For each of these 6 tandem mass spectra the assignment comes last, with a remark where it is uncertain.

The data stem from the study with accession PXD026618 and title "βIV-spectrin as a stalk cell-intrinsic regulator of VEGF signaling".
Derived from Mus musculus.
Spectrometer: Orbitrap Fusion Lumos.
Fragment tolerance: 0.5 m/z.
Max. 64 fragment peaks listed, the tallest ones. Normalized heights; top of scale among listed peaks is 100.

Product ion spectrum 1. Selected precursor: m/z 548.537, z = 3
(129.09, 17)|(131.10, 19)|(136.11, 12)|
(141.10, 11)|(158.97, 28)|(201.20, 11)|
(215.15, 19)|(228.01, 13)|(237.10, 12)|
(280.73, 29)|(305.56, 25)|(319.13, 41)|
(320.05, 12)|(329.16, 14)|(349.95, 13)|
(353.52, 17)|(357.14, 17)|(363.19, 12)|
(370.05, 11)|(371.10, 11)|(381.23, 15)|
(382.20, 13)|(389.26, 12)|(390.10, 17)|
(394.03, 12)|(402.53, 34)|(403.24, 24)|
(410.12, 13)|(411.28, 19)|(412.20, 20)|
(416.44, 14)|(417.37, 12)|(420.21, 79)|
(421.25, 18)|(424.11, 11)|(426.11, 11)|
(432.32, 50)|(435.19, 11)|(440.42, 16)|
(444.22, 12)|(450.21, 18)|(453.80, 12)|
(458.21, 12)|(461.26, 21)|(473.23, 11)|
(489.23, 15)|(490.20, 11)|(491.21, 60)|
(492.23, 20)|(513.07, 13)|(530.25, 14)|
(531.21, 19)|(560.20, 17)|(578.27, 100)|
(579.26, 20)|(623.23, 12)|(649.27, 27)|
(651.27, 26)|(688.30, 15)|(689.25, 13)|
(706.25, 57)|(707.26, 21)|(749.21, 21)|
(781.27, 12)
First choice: TGSES(ph)S(ph)QTGASATSGR (0.30); TGS(ph)ESS(ph)QTGASATSGR (0.20); TGSES(ph)SQT(ph)GASATSGR (0.10); TGSESS(ph)QT(ph)GASATSGR (0.10)
The site of the modification is ambiguous.
Peak assignments (first sequence):
(129.09, 17) unknown|(131.10, 19) unknown|(136.11, 12) unknown|
(141.10, 11) unknown|(158.97, 28) b2|(201.20, 11) unknown|
(215.15, 19) unknown|(228.01, 13) unknown|(237.10, 12) unknown|
(280.73, 29) unknown|(305.56, 25) unknown|(319.13, 41) y3|
(320.05, 12) unknown|(329.16, 14) unknown|(349.95, 13) unknown|
(353.52, 17) unknown|(357.14, 17) b4-18|(363.19, 12) unknown|
(370.05, 11) unknown|(371.10, 11) unknown|(381.23, 15) unknown|
(382.20, 13) unknown|(389.26, 12) unknown|(390.10, 17) unknown|
(394.03, 12) unknown|(402.53, 34) unknown|(403.24, 24) unknown|
(410.12, 13) unknown|(411.28, 19) unknown|(412.20, 20) unknown|
(416.44, 14) unknown|(417.37, 12) unknown|(420.21, 79) y4|
(421.25, 18) y4 isotope|(424.11, 11) unknown|(426.11, 11) unknown|
(432.32, 50) unknown|(435.19, 11) unknown|(440.42, 16) unknown|
(444.22, 12) unknown|(450.21, 18) unknown|(453.80, 12) unknown|
(458.21, 12) unknown|(461.26, 21) unknown|(473.23, 11) y5-18|
(489.23, 15) unknown|(490.20, 11) unknown|(491.21, 60) y5|
(492.23, 20) y5 isotope|(513.07, 13) unknown|(530.25, 14) unknown|
(531.21, 19) unknown|(560.20, 17) y6-18|(578.27, 100) y6|
(579.26, 20) y6 isotope|(623.23, 12) unknown|(649.27, 27) y7|
(651.27, 26) unknown|(688.30, 15) unknown|(689.25, 13) unknown|
(706.25, 57) y8|(707.26, 21) y8 isotope|(749.21, 21) unknown|
(781.27, 12) unknown

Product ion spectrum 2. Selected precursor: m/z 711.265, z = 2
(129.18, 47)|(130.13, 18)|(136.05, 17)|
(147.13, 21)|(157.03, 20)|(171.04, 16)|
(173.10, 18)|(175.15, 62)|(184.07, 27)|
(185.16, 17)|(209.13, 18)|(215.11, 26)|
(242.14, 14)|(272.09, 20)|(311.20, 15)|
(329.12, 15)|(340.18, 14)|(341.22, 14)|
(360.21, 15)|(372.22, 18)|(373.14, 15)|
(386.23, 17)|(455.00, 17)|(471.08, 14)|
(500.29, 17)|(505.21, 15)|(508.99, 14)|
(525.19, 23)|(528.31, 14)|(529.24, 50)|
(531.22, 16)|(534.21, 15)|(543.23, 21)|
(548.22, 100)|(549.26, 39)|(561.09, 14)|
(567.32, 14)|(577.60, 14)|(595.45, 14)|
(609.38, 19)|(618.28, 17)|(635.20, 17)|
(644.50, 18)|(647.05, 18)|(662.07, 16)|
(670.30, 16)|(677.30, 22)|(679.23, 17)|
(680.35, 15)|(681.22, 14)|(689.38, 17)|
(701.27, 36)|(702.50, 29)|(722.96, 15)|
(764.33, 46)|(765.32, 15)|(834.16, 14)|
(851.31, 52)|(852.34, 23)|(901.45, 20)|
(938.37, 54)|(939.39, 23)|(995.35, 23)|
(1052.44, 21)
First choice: S(ph)DSGGSSSEPFER (0.60); SDS(ph)GGSSSEPFER (0.40)
The site of the modification is ambiguous.
Peak assignments (first sequence):
(129.18, 47) unknown|(130.13, 18) unknown|(136.05, 17) unknown|
(147.13, 21) unknown|(157.03, 20) y1-18|(171.04, 16) unknown|
(173.10, 18) unknown|(175.15, 62) y1|(184.07, 27) unknown|
(185.16, 17) unknown|(209.13, 18) unknown|(215.11, 26) unknown|
(242.14, 14) unknown|(272.09, 20) b3-98|(311.20, 15) unknown|
(329.12, 15) b4-98|(340.18, 14) unknown|(341.22, 14) unknown|
(360.21, 15) unknown|(372.22, 18) unknown|(373.14, 15) unknown|
(386.23, 17) unknown|(455.00, 17) unknown|(471.08, 14) unknown|
(500.29, 17) unknown|(505.21, 15) unknown|(508.99, 14) unknown|
(525.19, 23) unknown|(528.31, 14) unknown|(529.24, 50) unknown|
(531.22, 16) y4-17|(534.21, 15) unknown|(543.23, 21) unknown|
(548.22, 100) y4|(549.26, 39) y4 isotope|(561.09, 14) unknown|
(567.32, 14) unknown|(577.60, 14) unknown|(595.45, 14) unknown|
(609.38, 19) unknown|(618.28, 17) unknown|(635.20, 17) unknown|
(644.50, 18) unknown|(647.05, 18) unknown|(662.07, 16) unknown|
(670.30, 16) unknown|(677.30, 22) y5|(679.23, 17) unknown|
(680.35, 15) unknown|(681.22, 14) unknown|(689.38, 17) unknown|
(701.27, 36) unknown|(702.50, 29) unknown|(722.96, 15) unknown|
(764.33, 46) y6|(765.32, 15) y6 isotope|(834.16, 14) unknown|
(851.31, 52) y7|(852.34, 23) y7 isotope|(901.45, 20) unknown|
(938.37, 54) y8|(939.39, 23) y8 isotope|(995.35, 23) y9|
(1052.44, 21) y10

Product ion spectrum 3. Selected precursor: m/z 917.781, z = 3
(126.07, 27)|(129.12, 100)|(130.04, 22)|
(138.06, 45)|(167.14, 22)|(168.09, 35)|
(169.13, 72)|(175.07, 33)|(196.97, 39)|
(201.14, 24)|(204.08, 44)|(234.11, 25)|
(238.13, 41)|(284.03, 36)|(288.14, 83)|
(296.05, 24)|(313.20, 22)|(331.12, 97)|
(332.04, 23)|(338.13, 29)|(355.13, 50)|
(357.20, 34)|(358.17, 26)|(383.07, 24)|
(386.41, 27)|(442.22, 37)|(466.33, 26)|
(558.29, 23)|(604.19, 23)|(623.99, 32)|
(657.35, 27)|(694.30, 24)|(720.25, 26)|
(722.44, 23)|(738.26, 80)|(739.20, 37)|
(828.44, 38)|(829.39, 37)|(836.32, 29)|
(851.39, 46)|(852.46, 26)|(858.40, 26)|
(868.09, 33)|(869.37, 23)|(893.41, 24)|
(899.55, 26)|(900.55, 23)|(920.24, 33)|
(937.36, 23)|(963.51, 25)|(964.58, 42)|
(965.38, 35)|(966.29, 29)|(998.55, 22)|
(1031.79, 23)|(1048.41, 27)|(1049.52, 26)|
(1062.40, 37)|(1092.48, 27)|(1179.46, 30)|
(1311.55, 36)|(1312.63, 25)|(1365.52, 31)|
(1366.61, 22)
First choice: VTRPNTS(ph)PEKPVSVTINFEDEPSK (0.75); VTRPNT(ph)SPEKPVSVTINFEDEPSK (0.20)
The site of the modification is ambiguous.
Peak assignments (first sequence):
(126.07, 27) unknown|(129.12, 100) y1-18|(130.04, 22) unknown|
(138.06, 45) unknown|(167.14, 22) unknown|(168.09, 35) unknown|
(169.13, 72) unknown|(175.07, 33) unknown|(196.97, 39) unknown|
(201.14, 24) b2|(204.08, 44) unknown|(234.11, 25) y2|
(238.13, 41) unknown|(284.03, 36) unknown|(288.14, 83) y5^2+|
(296.05, 24) unknown|(313.20, 22) y3-18|(331.12, 97) y3|
(332.04, 23) unknown|(338.13, 29) unknown|(355.13, 50) unknown|
(357.20, 34) b3|(358.17, 26) unknown|(383.07, 24) unknown|
(386.41, 27) unknown|(442.22, 37) unknown|(466.33, 26) unknown|
(558.29, 23) unknown|(604.19, 23) unknown|(623.99, 32) unknown|
(657.35, 27) unknown|(694.30, 24) unknown|(720.25, 26) unknown|
(722.44, 23) unknown|(738.26, 80) b7-98 or b14-98^2+|(739.20, 37) unknown|
(828.44, 38) b15-18^2+|(829.39, 37) unknown|(836.32, 29) b7|
(851.39, 46) y7|(852.46, 26) y7 isotope|(858.40, 26) unknown|
(868.09, 33) unknown|(869.37, 23) b23^3+|(893.41, 24) unknown|
(899.55, 26) unknown|(900.55, 23) unknown|(920.24, 33) unknown|
(937.36, 23) unknown|(963.51, 25) unknown|(964.58, 42) unknown|
(965.38, 35) y8|(966.29, 29) unknown|(998.55, 22) unknown|
(1031.79, 23) unknown|(1048.41, 27) unknown|(1049.52, 26) unknown|
(1062.40, 37) b9|(1092.48, 27) y19^2+ or b10-98|(1179.46, 30) y10|
(1311.55, 36) unknown|(1312.63, 25) unknown|(1365.52, 31) y12|
(1366.61, 22) y12 isotope

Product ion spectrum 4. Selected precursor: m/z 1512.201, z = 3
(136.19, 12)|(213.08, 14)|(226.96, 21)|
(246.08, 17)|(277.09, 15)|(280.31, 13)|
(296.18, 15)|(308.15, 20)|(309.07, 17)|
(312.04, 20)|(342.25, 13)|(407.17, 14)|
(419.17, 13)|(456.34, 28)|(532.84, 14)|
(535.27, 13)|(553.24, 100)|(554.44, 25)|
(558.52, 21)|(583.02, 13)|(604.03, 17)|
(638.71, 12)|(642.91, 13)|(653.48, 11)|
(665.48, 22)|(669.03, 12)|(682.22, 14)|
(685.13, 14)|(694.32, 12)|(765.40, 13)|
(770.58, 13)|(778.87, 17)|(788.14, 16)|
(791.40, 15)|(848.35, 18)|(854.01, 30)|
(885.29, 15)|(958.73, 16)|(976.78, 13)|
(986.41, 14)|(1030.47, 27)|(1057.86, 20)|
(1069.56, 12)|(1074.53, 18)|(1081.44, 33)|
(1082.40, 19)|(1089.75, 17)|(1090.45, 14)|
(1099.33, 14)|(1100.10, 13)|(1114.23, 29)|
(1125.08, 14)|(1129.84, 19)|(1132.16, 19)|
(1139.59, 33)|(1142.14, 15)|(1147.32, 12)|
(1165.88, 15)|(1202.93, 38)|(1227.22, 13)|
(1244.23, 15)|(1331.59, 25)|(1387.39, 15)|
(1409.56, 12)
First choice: no reliable match

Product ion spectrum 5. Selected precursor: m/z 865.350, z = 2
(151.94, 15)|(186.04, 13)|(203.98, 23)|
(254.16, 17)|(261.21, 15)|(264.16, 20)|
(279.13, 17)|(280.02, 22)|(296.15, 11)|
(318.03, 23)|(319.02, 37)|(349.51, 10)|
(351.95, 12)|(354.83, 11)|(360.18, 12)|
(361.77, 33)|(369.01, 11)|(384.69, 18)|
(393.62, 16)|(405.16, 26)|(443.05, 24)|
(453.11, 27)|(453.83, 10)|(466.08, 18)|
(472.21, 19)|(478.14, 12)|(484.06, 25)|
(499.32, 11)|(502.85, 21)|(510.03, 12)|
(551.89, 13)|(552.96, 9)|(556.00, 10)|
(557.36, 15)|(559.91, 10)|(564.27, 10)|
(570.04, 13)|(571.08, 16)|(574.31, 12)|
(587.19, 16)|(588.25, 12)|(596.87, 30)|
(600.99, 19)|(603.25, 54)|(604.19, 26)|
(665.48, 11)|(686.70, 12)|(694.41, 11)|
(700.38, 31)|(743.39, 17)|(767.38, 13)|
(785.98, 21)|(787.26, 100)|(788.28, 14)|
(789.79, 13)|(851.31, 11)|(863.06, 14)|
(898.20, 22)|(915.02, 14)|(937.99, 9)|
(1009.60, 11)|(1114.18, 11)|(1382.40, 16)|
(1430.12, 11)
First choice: S(ph)QSSDTEQPSPTSGGGK (0.95)
PTMs: phosphorylation on S1; Monoisotopic mass: 1728.6840 Da; Share of listed intensity explained: 24%
Peak assignments:
(151.94, 15) unknown|(186.04, 13) y2-18|(203.98, 23) y2|
(254.16, 17) unknown|(261.21, 15) unknown|(264.16, 20) unknown|
(279.13, 17) unknown|(280.02, 22) unknown|(296.15, 11) unknown|
(318.03, 23) y4|(319.02, 37) unknown|(349.51, 10) unknown|
(351.95, 12) unknown|(354.83, 11) unknown|(360.18, 12) unknown|
(361.77, 33) unknown|(369.01, 11) unknown|(384.69, 18) unknown|
(393.62, 16) unknown|(405.16, 26) y5|(443.05, 24) unknown|
(453.11, 27) unknown|(453.83, 10) unknown|(466.08, 18) unknown|
(472.21, 19) unknown|(478.14, 12) unknown|(484.06, 25) unknown|
(499.32, 11) unknown|(502.85, 21) unknown|(510.03, 12) unknown|
(551.89, 13) unknown|(552.96, 9) unknown|(556.00, 10) unknown|
(557.36, 15) unknown|(559.91, 10) unknown|(564.27, 10) unknown|
(570.04, 13) unknown|(571.08, 16) unknown|(574.31, 12) unknown|
(587.19, 16) unknown|(588.25, 12) unknown|(596.87, 30) unknown|
(600.99, 19) unknown|(603.25, 54) y7|(604.19, 26) y7 isotope|
(665.48, 11) unknown|(686.70, 12) unknown|(694.41, 11) unknown|
(700.38, 31) unknown|(743.39, 17) unknown|(767.38, 13) unknown|
(785.98, 21) unknown|(787.26, 100) y9|(788.28, 14) y9 isotope|
(789.79, 13) unknown|(851.31, 11) unknown|(863.06, 14) unknown|
(898.20, 22) unknown|(915.02, 14) unknown|(937.99, 9) unknown|
(1009.60, 11) unknown|(1114.18, 11) unknown|(1382.40, 16) unknown|
(1430.12, 11) unknown

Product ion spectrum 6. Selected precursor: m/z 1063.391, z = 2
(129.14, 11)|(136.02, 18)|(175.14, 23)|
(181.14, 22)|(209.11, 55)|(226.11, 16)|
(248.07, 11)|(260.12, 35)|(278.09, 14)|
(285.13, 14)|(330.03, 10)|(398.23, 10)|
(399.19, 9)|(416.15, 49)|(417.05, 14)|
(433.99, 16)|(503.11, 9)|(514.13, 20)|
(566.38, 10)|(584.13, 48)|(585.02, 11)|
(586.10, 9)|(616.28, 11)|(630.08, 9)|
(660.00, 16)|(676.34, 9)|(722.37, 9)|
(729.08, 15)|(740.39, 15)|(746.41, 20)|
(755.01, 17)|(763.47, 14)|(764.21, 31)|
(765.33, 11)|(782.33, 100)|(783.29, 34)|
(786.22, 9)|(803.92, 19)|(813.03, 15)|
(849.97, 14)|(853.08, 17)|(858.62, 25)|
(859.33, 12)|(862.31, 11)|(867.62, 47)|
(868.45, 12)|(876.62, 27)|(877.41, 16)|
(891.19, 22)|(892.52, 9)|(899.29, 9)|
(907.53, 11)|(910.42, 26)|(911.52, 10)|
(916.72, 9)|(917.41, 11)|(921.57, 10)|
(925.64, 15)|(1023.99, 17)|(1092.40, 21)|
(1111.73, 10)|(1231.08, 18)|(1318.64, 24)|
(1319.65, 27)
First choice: HAS(ph)S(ph)S(ph)PES(ph)LKPTPAPGSR (0.75); HAS(ph)S(ph)S(ph)PESLKPT(ph)PAPGSR (0.15)
The site of the modification is ambiguous.
Peak assignments (first sequence):
(129.14, 11) unknown|(136.02, 18) unknown|(175.14, 23) y1|
(181.14, 22) a2|(209.11, 55) b2|(226.11, 16) unknown|
(248.07, 11) unknown|(260.12, 35) unknown|(278.09, 14) b3-98|
(285.13, 14) unknown|(330.03, 10) unknown|(398.23, 10) y4-18|
(399.19, 9) unknown|(416.15, 49) y4|(417.05, 14) y4 isotope|
(433.99, 16) unknown|(503.11, 9) unknown|(514.13, 20) unknown|
(566.38, 10) unknown|(584.13, 48) y6|(585.02, 11) y6 isotope|
(586.10, 9) unknown|(616.28, 11) unknown|(630.08, 9) unknown|
(660.00, 16) unknown|(676.34, 9) unknown|(722.37, 9) unknown|
(729.08, 15) unknown|(740.39, 15) unknown|(746.41, 20) unknown|
(755.01, 17) unknown|(763.47, 14) unknown|(764.21, 31) unknown|
(765.33, 11) unknown|(782.33, 100) y8|(783.29, 34) y8 isotope|
(786.22, 9) unknown|(803.92, 19) unknown|(813.03, 15) unknown|
(849.97, 14) unknown|(853.08, 17) unknown|(858.62, 25) unknown|
(859.33, 12) unknown|(862.31, 11) unknown|(867.62, 47) unknown|
(868.45, 12) unknown|(876.62, 27) unknown|(877.41, 16) unknown|
(891.19, 22) unknown|(892.52, 9) y9-18|(899.29, 9) unknown|
(907.53, 11) unknown|(910.42, 26) y9|(911.52, 10) y9 isotope|
(916.72, 9) unknown|(917.41, 11) unknown|(921.57, 10) unknown|
(925.64, 15) unknown|(1023.99, 17) unknown|(1092.40, 21) unknown|
(1111.73, 10) unknown|(1231.08, 18) unknown|(1318.64, 24) y13-98|
(1319.65, 27) y12